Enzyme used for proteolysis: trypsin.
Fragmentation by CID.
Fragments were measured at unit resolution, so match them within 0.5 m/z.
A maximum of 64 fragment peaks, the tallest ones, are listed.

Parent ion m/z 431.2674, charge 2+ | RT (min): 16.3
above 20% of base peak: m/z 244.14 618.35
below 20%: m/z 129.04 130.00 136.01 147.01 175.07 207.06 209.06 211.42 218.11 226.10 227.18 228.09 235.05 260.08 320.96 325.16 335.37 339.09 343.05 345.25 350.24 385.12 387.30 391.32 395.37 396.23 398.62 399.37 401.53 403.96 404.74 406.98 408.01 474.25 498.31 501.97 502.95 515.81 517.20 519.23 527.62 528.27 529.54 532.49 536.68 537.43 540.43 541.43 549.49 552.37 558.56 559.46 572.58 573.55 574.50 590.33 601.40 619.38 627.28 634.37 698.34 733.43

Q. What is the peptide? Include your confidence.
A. RAPPPVPK
Match probability: 0.99

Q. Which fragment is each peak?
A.
* 147.01 = y1
* 226.10 = y2-H2O
* 228.09 = b2
* 244.14 = y2
* 519.23 = b5
* 590.33 = a6
* 601.40 = b6-NH3
* 618.35 = b6
* 619.38 = b6 iso1
* 634.37 = y6
* 698.34 = b7-NH3

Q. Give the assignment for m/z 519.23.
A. m/z 519.23 is b5: the first 5 residues (RAPPP), charge 1+.